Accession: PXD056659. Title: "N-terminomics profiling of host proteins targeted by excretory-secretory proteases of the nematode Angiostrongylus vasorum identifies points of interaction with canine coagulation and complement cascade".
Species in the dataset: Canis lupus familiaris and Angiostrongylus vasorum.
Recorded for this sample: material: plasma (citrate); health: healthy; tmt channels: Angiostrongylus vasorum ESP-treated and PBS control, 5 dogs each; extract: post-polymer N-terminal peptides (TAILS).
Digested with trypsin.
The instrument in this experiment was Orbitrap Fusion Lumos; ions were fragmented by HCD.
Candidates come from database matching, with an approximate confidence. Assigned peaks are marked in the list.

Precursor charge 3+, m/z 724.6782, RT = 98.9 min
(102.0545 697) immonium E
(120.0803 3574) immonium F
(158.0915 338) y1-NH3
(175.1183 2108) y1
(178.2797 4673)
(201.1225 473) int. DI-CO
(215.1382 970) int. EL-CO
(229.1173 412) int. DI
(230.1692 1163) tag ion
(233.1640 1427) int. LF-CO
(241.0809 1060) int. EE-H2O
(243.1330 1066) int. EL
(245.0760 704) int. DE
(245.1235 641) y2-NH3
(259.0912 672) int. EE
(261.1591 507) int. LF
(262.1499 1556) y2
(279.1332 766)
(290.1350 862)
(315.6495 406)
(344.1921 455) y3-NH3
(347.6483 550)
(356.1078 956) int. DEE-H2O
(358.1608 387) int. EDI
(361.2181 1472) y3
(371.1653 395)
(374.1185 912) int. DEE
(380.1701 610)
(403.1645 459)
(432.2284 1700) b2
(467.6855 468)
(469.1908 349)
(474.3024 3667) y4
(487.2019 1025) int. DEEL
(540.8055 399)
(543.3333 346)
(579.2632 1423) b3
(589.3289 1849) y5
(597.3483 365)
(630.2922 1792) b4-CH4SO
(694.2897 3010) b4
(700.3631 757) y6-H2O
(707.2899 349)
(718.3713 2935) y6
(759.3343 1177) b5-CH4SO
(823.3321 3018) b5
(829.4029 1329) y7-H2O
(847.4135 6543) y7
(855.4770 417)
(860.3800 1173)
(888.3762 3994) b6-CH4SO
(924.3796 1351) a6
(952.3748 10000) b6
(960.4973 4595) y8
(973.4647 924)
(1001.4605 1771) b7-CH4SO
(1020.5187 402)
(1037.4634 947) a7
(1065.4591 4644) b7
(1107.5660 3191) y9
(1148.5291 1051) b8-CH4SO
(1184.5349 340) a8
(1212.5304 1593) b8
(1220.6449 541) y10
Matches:
  (+229.16)-SDM(+15.99)DEELFLEEDIVSR - 0.99
PTMs: a TMT 6/10/11-plex tag on the N-terminus and oxidation on M3
Monoisotopic mass: 2171.0143 Da
Mass error: -0.7 ppm
Bonds covered: 14 of 15
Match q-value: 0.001
Source protein: Complement C3 (C3, A0A8C0NYP3)
Measured neutral mass: 2171.013 Da